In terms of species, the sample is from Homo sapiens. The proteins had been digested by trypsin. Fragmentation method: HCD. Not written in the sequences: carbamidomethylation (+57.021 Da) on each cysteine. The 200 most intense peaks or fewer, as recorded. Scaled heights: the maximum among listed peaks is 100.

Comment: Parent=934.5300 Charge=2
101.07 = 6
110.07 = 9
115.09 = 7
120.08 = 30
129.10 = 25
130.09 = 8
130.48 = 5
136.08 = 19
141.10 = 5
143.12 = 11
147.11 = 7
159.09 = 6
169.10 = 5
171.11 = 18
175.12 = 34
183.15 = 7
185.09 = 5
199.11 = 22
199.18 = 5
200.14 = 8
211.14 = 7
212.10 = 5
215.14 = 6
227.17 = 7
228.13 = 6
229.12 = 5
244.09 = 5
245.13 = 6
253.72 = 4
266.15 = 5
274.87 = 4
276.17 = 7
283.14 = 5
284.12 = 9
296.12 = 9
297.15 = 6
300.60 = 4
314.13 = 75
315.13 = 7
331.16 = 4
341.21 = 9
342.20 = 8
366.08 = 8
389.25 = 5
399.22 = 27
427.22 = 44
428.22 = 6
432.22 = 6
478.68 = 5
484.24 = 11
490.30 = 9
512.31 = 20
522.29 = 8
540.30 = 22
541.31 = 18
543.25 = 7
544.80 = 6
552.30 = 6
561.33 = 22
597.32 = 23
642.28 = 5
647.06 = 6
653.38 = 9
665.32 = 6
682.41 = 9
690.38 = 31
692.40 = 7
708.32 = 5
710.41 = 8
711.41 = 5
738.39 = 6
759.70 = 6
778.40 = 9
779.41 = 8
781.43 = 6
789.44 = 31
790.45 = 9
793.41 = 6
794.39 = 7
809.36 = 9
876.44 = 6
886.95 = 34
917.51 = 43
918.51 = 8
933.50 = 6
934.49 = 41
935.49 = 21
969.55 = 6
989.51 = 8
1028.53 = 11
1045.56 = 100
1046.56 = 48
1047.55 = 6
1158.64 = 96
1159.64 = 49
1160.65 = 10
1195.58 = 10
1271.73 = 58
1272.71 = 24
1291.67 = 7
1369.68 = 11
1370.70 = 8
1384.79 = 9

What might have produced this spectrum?
GLPTDLLLQQVEATLTR
Confidence: near certain
Next best: none

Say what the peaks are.
101.07: immonium Q, 143.12: a2, 171.11: b2, 175.12: y1, 183.15: int. LP-CO, 199.11: int. PT, 199.18: int. LL-CO, 200.14: int. QV-CO, 211.14: int. LP, 215.14: int. TL, 227.17: int. LL, 228.13: int. QV, 229.12: int. DL, 276.17: y2, 296.12: int. PTD-H2O, 314.13: int. PTD, 315.13: int. PTD isotope, 342.20: int. DLL, 389.25: y3, 427.22: int. LPTD, 484.24: b5, 490.30: y4, 540.30: int. PTDLL, 561.33: y5, 597.32: b6, 653.38: int. PTDLLL, 682.41: a7, 690.38: y6, 692.40: b7-H2O, 710.41: b7, 711.41: b7 isotope, 789.44: y7, 790.45: y7 isotope, 917.51: y8, 918.51: y8 isotope, 1028.53: y9-NH3, 1045.56: y9, 1046.56: y9 isotope, 1158.64: y10, 1159.64: y10 isotope, 1160.65: y10 2nd isotope, 1271.73: y11